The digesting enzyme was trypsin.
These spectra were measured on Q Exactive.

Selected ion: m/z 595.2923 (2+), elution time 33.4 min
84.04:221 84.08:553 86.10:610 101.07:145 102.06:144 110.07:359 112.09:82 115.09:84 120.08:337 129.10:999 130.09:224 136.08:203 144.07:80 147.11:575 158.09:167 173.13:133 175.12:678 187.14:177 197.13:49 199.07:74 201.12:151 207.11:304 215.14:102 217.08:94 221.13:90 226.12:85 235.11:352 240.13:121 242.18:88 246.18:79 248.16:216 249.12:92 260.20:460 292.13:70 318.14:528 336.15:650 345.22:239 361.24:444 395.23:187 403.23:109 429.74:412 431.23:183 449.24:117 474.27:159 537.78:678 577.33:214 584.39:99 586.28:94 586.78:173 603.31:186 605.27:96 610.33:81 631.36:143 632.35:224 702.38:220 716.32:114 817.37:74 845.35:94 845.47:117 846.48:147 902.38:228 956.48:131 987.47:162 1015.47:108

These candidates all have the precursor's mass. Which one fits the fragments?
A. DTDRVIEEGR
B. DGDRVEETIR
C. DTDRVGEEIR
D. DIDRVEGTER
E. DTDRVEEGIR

E, that is, DTDRVEEGIR. Ion matches (b and y): 7 for A, 4 for B, 8 for C, 3 for D and 11 for E.

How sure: 0.99
Fragment assignments: y1 at 175.12, y3 at 345.22, y4 at 474.27, y5 at 603.31, y6 at 702.38, y7++ at 429.74, y9++ at 537.78, b2 at 217.08, b6 at 716.32, b8 at 902.38, b9 at 1015.47, y1-NH3 at 158.09, y8-NH3 at 956.48, b2-H2O at 199.07, a9 at 987.47, parent-H2O++ at 586.28, parent-NH3++ at 586.78, immonium E-H2O at 84.04, immonium L/I at 86.10, immonium E at 102.06, immonium R-NH3 at 112.09